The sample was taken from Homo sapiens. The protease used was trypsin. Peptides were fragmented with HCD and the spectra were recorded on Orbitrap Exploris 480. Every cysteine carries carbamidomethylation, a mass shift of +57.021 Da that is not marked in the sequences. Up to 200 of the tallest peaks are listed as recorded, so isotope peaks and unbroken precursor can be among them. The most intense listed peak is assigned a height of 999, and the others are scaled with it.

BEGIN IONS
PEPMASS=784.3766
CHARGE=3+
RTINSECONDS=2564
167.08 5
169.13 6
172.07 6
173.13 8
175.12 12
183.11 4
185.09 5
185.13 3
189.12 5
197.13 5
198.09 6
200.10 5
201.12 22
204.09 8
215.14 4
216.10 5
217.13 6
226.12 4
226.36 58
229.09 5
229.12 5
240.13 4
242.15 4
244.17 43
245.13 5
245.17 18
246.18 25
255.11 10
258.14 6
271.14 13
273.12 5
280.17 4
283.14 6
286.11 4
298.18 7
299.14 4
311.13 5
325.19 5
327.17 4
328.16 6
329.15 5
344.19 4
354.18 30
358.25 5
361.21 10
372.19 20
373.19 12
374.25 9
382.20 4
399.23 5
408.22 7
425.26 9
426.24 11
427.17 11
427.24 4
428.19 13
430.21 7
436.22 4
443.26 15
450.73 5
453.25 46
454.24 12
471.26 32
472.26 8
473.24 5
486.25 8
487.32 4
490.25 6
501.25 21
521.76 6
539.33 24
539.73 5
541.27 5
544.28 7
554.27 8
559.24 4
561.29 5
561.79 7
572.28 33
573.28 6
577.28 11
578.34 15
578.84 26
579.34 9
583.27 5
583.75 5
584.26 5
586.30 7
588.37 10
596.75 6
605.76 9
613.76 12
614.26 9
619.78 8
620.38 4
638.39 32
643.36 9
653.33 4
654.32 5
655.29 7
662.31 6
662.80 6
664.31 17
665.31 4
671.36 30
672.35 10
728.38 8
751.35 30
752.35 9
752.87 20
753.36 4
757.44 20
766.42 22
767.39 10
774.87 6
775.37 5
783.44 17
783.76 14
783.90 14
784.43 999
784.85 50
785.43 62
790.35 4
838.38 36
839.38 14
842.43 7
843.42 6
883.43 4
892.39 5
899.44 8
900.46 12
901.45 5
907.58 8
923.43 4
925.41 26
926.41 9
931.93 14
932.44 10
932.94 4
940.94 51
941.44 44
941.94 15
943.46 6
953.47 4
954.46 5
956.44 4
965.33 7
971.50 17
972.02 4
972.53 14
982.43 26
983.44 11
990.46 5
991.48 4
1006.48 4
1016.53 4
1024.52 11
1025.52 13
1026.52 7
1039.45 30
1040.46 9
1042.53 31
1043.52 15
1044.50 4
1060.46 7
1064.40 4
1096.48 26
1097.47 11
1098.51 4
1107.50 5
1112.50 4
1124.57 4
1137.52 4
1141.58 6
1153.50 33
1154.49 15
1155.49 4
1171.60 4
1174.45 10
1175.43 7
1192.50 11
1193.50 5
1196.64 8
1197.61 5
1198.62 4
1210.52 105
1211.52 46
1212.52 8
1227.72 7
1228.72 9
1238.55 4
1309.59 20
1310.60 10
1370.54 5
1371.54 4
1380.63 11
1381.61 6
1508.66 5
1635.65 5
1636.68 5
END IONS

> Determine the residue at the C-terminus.
Lysine, K.

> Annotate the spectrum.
[(169.13, "int VP-CO"), (172.07, "int GN"), (173.13, "int TV-CO"), (183.11, "int TV-H2O"), (197.13, "int VP"), (198.09, "int NT-H2O"), (200.10, "int AGA"), (201.12, "int TV"), (216.10, "int NT"), (217.13, "int PF-CO"), (229.09, "int GGGG"), (242.15, "int AAV"), (245.13, "int PF"), (246.18, "y2"), (255.11, "int GNT-H2O"), (271.14, "b3"), (273.12, "int GNT"), (280.17, "int TVP-H2O"), (298.18, "int TVP"), (344.19, "a4"), (354.18, "b4-H2O"), (361.21, "y3"), (372.19, "b4"), (430.21, "int PFGAG"), (443.26, "a5"), (453.25, "b5-H2O"), (471.26, "b5"), (472.26, "b5 13C"), (490.25, "y4"), (501.25, "int PFGAGA"), (539.73, "y12-H2O++"), (577.28, "y5"), (596.75, "y14-H2O++"), (605.76, "y14++"), (655.29, "y15++"), (664.31, "y6"), (665.31, "y6 13C"), (751.35, "y7"), (752.35, "y7 13C"), (753.36, "y7 13C2"), (790.35, "y19++"), (838.38, "y8"), (883.43, "b10-NH3"), (900.46, "b10"), (925.41, "y9"), (926.41, "y9 13C"), (931.93, "y22-H2O++"), (932.44, "y22-H2O++ 13C"), (932.94, "y22-H2O++ 13C2"), (940.94, "y22++"), (941.44, "y22++ 13C"), (941.94, "y22++ 13C2"), (953.47, "b11-H2O"), (954.46, "b11-NH3"), (971.50, "b11"), (982.43, "y10"), (990.46, "y23++"), (1024.52, "b12-H2O"), (1025.52, "b12-NH3"), (1026.52, "b12-NH3 13C"), (1039.45, "y11"), (1040.46, "y11 13C"), (1042.53, "b12"), (1096.48, "y12"), (1097.47, "y12 13C"), (1124.57, "b13-NH3"), (1153.50, "y13"), (1154.49, "y13 13C"), (1155.49, "y13 13C2"), (1192.50, "y14-H2O"), (1193.50, "y14-H2O 13C"), (1210.52, "y14"), (1211.52, "y14 13C"), (1212.52, "y14 13C2"), (1309.59, "y15"), (1310.60, "y15 13C"), (1380.63, "y16")]

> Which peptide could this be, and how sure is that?
VGNTVPFGAGAAVGGGGGSSSSSEDVK (99%)

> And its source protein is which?
Insulin receptor substrate 1 (IRS1, P35568), residues 1113 to 1139.

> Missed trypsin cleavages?
None were missed.